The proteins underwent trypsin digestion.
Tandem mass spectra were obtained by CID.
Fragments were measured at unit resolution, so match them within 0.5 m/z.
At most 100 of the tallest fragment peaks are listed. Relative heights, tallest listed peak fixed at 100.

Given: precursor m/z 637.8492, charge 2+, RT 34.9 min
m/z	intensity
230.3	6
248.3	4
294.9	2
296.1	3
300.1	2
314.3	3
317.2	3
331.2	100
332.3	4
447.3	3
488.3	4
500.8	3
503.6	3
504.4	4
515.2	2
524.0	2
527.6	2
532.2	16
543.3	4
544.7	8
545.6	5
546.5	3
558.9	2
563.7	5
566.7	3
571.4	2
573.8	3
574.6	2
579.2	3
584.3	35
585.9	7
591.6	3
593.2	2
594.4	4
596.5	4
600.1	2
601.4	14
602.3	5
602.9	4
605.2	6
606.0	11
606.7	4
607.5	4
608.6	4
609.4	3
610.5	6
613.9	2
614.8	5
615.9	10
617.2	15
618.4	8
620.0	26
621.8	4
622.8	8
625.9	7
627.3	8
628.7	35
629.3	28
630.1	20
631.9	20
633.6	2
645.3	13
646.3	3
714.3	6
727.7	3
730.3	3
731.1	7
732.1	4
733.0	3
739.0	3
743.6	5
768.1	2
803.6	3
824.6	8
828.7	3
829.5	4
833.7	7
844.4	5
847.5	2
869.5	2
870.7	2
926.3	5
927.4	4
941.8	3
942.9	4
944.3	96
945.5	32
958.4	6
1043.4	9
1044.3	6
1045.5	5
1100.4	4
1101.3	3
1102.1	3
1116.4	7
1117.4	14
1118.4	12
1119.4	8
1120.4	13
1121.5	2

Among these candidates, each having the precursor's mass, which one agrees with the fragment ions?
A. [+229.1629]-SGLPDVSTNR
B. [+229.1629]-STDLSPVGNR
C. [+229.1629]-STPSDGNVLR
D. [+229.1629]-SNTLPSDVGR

D fits best. Matched b and y ions by option: 4 for A, 6 for B, 6 for C and 12 for D.

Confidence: 0.99
Matched peaks: 331.2: y3+, 532.2: b3+, 617.2: a4+, 627.3: b4-H2O+, 628.7: parent-H2O++, 645.3: b4+, 646.3: b4+ isotope, 844.4: y8+, 944.3: b7+, 945.5: b7+ isotope, 958.4: y9+, 1043.4: b8+, 1044.3: b8+ isotope